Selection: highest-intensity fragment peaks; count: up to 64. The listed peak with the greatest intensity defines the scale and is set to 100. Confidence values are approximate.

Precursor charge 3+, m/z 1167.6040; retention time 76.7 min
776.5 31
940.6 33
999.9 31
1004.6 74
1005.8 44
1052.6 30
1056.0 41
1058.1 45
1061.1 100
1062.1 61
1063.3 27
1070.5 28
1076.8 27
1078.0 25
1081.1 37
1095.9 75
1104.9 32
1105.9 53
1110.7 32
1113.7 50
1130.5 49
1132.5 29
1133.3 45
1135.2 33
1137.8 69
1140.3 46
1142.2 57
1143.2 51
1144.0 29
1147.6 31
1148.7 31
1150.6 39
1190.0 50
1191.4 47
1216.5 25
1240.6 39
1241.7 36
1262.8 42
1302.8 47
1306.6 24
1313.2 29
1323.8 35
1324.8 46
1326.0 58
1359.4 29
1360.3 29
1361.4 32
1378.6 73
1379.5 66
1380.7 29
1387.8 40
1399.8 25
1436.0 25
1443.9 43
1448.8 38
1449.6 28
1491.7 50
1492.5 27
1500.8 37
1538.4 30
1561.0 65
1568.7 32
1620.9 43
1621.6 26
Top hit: SFQHLLQ[Deamidated]TLNRPDSELQLSTGNGLFVNNDLK picked at isotope +1 (about even, 55%); else SFQHLLQTLNRPDSELQ[Deamidated]LSTGNGLFVNNDLK picked at isotope +1 (less likely, 25%); else other (less likely, 20%)
Ions assigned, assuming the first:
776.5 31 b13^2
940.6 33 ?
999.9 31 ?
1004.6 74 ?
1005.8 44 ?
1052.6 30 ?
1056.0 41 ?
1058.1 45 ?
1061.1 100 ?
1062.1 61 ?
1063.3 27 ?
1070.5 28 ?
1076.8 27 ?
1078.0 25 ?
1081.1 37 y20^2
1095.9 75 ?
1104.9 32 b19^2
1105.9 53 ?
1110.7 32 ?
1113.7 50 ?
1130.5 49 ?
1132.5 29 ?
1133.3 45 y10
1135.2 33 ?
1137.8 69 ?
1140.3 46 ?
1142.2 57 ?
1143.2 51 ?
1144.0 29 ?
1147.6 31 ?
1148.7 31 ?
1150.6 39 ?
1190.0 50 ?
1191.4 47 ?
1216.5 25 y22^2
1240.6 39 ?
1241.7 36 ?
1262.8 42 ?
1302.8 47 ?
1306.6 24 ?
1313.2 29 ?
1323.8 35 ?
1324.8 46 ?
1326.0 58 b24^2
1359.4 29 ?
1360.3 29 ?
1361.4 32 ?
1378.6 73 y13
1379.5 66 y13 isotope
1380.7 29 ?
1387.8 40 y25^2
1399.8 25 b25^2
1436.0 25 ?
1443.9 43 ?
1448.8 38 ?
1449.6 28 ?
1491.7 50 y14
1492.5 27 y14 isotope
1500.8 37 y27^2
1538.4 30 ?
1561.0 65 ?
1568.7 32 ?
1620.9 43 b29^2
1621.6 26 b14-NH3

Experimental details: Proteolytic enzyme: trypsin. Tandem mass spectra were obtained by CID. Fragments were measured at unit resolution, so match them within 0.5 m/z.